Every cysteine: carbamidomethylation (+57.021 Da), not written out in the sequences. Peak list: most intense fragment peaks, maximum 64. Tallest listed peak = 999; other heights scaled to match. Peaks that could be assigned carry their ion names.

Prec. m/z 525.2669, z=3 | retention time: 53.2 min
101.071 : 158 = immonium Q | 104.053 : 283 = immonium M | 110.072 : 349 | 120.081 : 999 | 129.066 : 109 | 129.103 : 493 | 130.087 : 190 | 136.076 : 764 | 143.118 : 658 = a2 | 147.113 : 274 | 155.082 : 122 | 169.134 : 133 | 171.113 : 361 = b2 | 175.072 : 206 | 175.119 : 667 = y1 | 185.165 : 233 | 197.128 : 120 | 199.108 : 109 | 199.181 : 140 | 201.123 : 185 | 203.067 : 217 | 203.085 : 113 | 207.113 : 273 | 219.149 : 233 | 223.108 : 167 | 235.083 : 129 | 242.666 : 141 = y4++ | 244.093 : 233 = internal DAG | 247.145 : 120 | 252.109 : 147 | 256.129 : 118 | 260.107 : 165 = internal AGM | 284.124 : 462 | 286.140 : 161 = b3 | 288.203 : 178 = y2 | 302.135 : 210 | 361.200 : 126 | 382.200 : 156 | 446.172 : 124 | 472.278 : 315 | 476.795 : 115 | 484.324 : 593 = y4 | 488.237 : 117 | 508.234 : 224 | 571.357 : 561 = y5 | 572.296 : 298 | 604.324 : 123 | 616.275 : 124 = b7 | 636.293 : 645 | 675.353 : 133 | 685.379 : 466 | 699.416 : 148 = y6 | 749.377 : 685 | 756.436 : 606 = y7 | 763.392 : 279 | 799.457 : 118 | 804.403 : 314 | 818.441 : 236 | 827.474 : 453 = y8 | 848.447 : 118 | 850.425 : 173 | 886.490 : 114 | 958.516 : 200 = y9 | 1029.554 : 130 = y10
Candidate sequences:
1) AVDAGMAMAGQSPVLR [99%]
Mods: none | Chemical formula: C65H112N20O21S2 | Monoisotopic mass: 1572.7752 Da | Mass error: +2.3 ppm | Matched intensity: 34% | Backbone bonds with an ion: 11 of 15 | Protein match: Polypyrimidine tract-binding protein 1 (PTBP1, P26599) | Protein positions: 170-185 | Species: Homo sapiens | Measured neutral mass: 1572.779 Da

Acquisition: Organism(s): Homo sapiens. Sample conditions: material: kidney tissue; method: LC-MS/MS, Q Exactive HF. Ions fragmented via HCD.